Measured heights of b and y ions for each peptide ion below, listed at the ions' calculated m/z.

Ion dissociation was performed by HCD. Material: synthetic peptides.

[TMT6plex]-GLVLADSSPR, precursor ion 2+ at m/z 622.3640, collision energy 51
175.12 Th, 49 y1+
272.17 Th, 30 y2+
287.19 Th, 78 b1+
359.20 Th, 5 y3+
400.28 Th, 100 b2+
446.24 Th, 55 y4+
499.34 Th, 92 b3+
561.26 Th, 3 y5+
612.43 Th, 33 b4+
632.30 Th, 2 y6+
683.47 Th, 7 b5+
745.38 Th, 2 y7+
798.49 Th, 16 b6+
844.45 Th, 1 y8+

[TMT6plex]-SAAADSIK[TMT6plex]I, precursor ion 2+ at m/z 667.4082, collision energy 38
132.10 Th, 5 y1+
317.20 Th, 37 b1+
388.24 Th, 33 b2+
459.28 Th, 34 b3+
489.36 Th, 44 y2+
530.31 Th, 15 b4+
601.86 Th, 40 b8++
645.34 Th, 100 b5+
689.48 Th, 73 y4+
732.37 Th, 36 b6+
804.50 Th, 15 y5+
845.46 Th, 22 b7+
875.54 Th, 19 y6+
946.58 Th, 18 y7+
1017.61 Th, 21 y8+

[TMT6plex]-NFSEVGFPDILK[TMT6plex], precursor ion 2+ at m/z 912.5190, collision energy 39
344.21 Th, 72 b1+
376.28 Th, 100 y1+
489.36 Th, 45 y2+
491.28 Th, 34 b2+
578.31 Th, 27 b3+
602.44 Th, 65 y3+
707.36 Th, 75 b4+
717.47 Th, 4 y4+
806.42 Th, 35 b5+
814.52 Th, 72 y5+
863.45 Th, 49 b6+
961.59 Th, 9 y6+
1010.51 Th, 33 b7+
1018.61 Th, 25 y7+
1117.68 Th, 10 y8+
1222.59 Th, 21 b9+
1246.72 Th, 3 y9+
1333.76 Th, 6 y10+
1335.68 Th, 4 b10+
1448.76 Th, 3 b11+
1480.82 Th, 3 y11+